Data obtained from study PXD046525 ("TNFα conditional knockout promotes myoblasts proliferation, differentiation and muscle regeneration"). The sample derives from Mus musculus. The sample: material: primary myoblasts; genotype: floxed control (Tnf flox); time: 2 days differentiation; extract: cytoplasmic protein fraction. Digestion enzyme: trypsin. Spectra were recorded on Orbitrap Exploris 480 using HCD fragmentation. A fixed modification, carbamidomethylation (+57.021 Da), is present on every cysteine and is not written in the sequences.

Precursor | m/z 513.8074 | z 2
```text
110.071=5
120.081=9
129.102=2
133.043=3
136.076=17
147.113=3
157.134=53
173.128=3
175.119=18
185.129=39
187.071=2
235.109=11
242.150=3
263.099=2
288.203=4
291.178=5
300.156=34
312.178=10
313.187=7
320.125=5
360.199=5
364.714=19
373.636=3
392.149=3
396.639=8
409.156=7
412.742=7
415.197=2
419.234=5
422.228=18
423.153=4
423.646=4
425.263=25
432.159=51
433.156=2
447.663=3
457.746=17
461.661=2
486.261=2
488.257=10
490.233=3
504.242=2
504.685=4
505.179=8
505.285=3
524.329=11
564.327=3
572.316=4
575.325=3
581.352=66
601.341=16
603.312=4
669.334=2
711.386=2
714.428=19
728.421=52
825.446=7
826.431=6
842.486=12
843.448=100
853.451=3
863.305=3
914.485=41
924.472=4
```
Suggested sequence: ALQLLQANR 99%
Mods: none
Precursor error: +2.0 ppm
Bond coverage: 6 of 8
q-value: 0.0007
Taxon: Mus musculus
Ions assigned: a(2) (157.134) | y(1) (175.119) | b(2) (185.129) | b(3) (313.187) | y(3) (360.199) | y(4) (488.257) | y(5) (601.341) | y(6) (714.428) | y(7) (842.486)